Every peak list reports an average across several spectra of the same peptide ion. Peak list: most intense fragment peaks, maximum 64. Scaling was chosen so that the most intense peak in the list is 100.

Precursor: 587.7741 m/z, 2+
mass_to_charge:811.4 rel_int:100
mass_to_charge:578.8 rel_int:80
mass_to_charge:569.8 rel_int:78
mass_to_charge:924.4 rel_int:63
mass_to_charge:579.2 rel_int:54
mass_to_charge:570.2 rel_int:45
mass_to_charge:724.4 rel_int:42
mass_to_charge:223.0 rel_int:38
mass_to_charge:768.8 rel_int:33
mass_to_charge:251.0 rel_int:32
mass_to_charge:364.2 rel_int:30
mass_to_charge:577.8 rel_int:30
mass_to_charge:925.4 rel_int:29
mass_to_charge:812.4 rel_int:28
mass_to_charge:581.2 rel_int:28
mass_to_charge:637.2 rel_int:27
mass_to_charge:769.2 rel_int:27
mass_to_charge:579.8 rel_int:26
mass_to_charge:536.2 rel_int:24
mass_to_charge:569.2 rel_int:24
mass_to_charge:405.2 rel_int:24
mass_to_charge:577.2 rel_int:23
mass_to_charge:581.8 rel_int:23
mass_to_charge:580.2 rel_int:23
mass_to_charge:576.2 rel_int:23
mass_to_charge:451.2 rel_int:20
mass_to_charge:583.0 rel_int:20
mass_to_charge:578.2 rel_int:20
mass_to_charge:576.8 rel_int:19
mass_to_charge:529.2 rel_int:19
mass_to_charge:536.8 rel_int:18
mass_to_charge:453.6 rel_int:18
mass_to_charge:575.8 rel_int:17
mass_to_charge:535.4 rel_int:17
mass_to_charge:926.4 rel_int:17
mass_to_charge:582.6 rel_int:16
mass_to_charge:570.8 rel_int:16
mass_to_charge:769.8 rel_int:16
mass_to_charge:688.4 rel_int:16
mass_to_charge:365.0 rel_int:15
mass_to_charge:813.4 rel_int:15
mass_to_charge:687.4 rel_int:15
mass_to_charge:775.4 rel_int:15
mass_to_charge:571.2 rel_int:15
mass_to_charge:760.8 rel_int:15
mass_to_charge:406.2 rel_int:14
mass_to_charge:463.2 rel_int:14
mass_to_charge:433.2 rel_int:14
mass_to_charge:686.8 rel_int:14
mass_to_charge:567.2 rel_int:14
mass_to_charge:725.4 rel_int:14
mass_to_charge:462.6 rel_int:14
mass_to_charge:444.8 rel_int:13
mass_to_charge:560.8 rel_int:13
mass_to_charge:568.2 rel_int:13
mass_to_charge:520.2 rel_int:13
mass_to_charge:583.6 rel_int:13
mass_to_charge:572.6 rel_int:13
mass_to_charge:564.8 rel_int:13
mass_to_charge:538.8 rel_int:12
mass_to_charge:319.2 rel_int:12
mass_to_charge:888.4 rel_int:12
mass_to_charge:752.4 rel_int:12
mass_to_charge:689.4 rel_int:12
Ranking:
1) SYLSSTMTER (0.99)
Mods: none; Elemental formula: C48H79N13O19S; Matched intensity: 39%; Cleavages seen: 6 of 9; Residues whose order the peaks leave open: S1-Y2, T8-R10
Matched peaks:
a2+: 223.0
b2+: 251.0
y5++: 319.2
b3+: 364.2
y3+: 405.2
b4-H2O+: 433.2
b4+: 451.2
b5-H2O+: 520.2
y4+: 536.2
p-H2O++: 578.8
y5+: 637.2
y6+: 724.4
y6+ M+1: 725.4
b7-H2O+: 752.4
y7+: 811.4
y7+ M+1: 812.4
y8+: 924.4
y8+ M+1: 925.4

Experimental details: Biological source: Danio rerio. Precursor fragmentation: CID. Fragment m/z values are accurate only to about 0.5.